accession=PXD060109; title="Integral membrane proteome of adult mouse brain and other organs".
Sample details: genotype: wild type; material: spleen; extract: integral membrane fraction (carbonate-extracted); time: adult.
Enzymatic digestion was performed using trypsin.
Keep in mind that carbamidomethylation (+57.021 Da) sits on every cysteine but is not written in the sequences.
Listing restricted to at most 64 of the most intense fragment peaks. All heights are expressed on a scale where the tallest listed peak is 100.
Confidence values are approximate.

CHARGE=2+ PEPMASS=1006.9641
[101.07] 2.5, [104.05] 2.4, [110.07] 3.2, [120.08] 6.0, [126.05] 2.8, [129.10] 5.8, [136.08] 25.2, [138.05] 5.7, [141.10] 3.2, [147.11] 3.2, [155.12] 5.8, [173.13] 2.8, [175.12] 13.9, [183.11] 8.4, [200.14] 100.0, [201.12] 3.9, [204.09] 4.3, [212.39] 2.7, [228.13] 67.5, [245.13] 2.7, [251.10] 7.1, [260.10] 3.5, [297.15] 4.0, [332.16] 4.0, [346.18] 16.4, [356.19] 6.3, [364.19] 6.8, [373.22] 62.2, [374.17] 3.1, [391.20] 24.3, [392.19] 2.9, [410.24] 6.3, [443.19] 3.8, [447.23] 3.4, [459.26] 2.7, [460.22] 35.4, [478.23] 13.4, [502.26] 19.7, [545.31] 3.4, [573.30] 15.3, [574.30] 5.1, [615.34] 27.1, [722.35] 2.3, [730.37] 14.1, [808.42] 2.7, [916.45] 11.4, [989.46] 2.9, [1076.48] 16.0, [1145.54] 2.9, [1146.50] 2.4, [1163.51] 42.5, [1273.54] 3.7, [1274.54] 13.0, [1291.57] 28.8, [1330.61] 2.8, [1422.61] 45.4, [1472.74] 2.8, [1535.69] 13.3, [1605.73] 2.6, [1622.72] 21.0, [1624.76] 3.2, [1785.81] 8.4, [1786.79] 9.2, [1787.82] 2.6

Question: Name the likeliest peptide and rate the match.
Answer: NIYSIMQSCWDLEPTR (0.99)

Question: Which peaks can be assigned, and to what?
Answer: a2 (200.14), b2 (228.13), y3 (373.22), y11 (1422.61), y9 (1163.51), b4-H2O (460.22), y10 (1291.57), y5 (615.34), immonium Y (136.08), b3 (391.20), y13 (1622.72), y4 (502.26), internal IYS-H2O (346.18), y8 (1076.48), b5-H2O (573.30), y6 (730.37), y1 (175.12), b4 (478.23), y12 (1535.69), y10-NH3 (1274.54), y7 (916.45), internal SI-H2O (183.11), internal YS (251.10), internal IYS (364.19), y3-NH3 (356.19), internal SIM (332.16), internal SI (201.12), internal MQ (260.10), b3-NH3 (374.17), internal SI-CO (173.13), internal IM (245.13), immonium Q (101.07), immonium M (104.05), b6 (722.35)